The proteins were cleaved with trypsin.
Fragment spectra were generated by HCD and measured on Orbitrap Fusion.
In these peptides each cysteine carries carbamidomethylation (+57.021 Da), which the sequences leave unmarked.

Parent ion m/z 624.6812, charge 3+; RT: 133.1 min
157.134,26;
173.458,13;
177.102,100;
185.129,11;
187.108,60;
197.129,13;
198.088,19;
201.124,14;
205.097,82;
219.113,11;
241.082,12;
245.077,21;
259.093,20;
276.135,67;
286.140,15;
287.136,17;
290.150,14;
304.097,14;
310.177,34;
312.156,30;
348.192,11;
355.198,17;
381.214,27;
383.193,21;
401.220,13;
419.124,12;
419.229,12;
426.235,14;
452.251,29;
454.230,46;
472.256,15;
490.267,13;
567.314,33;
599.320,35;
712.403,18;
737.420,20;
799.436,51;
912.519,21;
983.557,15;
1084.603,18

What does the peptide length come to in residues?
Its length is 19 residues.

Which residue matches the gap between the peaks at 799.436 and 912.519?
The spacing comes out at 113.083. That corresponds to leucine or isoleucine (L/I), residue mass 113.084.

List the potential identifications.
GFAIGSAALTALSLFAAYK (high)

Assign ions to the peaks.
310.177 -> y2, 381.214 -> y3, 452.251 -> y4, 599.320 -> y5, 712.403 -> y6, 799.436 -> y7, 912.519 -> y8, 983.557 -> y9, 1084.603 -> y10, 205.097 -> b2, 276.135 -> b3, 348.192 -> y6-NH3++, 177.102 -> a2, 157.134 -> int AI-CO, 185.129 -> int AI, 201.124 -> int LS, 219.113 -> int FA, 287.136 -> int GSAA, 290.150 -> int FAA, 419.229 -> int SLFA

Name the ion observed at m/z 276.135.
m/z: 276.135 | Ion: b3 | Description: the first 3 residues (GFA), charge 1+